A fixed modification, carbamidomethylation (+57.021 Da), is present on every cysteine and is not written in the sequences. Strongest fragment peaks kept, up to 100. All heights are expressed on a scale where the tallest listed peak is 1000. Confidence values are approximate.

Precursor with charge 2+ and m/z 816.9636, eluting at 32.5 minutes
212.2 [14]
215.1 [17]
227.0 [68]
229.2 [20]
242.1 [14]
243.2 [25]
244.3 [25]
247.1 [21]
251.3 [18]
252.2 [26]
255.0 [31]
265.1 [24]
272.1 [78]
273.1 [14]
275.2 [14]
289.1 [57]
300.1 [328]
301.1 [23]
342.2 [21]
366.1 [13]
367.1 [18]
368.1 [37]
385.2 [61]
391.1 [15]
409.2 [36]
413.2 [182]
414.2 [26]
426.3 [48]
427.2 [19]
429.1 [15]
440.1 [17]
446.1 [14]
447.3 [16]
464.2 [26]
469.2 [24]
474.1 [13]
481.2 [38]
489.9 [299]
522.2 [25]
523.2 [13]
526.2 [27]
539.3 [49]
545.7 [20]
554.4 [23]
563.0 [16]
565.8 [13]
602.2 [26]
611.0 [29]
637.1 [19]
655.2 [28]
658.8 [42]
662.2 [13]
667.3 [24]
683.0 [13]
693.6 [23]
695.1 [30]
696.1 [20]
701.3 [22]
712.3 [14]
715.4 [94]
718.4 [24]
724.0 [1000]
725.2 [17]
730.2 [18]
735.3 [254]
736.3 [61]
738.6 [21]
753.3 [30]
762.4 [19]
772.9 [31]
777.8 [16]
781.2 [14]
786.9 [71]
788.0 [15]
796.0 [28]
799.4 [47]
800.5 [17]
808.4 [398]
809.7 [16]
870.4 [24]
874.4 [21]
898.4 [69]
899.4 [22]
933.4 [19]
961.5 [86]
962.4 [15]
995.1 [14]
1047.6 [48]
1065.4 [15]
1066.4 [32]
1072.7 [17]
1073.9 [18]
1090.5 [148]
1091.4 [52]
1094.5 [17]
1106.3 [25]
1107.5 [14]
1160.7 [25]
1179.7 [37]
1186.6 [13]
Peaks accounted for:
289.1  y2 +NR
426.3  y3 +H
539.3  y4 +L
735.3  y6 +PV
489.9  y8++ +SR
667.3  y11++ +LIE
724.0  y12++ +L
300.1  b3 +ADL
413.2  b4 +L
526.2  b5 +I
898.4  b8 +ESR
409.2  y3-NH3
522.2  y4-NH3
718.4  y6-NH3
874.4  y7-NH3
961.5  y8-NH3
1090.5  y9-NH3
385.2  a4
1179.7  a11
715.4  y12-H2O++ or y12-NH3++
414.2  b4 13C
427.2  y3 13C
736.3  y6 13C
899.4  b8 13C
962.4  y8-NH3 13C
1091.4  y9-NH3 13C
Possible identities:
- ADLLIESRPVLHNR | 0.99
Formula: C71H121N23O21 | Theoretical neutral mass: 1631.9107 Da | Precursor mass error: +1.2 ppm | Bond coverage: 9 of 13 | Species: Bacillus subtilis | Measured neutral mass: 1631.913 Da | Order taken from the database: A1-D2, S7-R8, P9-V10, N13-R14

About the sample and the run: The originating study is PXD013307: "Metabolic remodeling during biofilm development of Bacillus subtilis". Sample: Bacillus subtilis subsp. subtilis NCIB 3610 = ATCC 6051 = DSM 10. Recorded for this sample: strain: NCIB 3610; material: pellicle biofilm cells; time: 28 h. Protein cleavage by trypsin. Fragmentation: HCD. Fragment masses are of low resolution, good to about 0.5 m/z.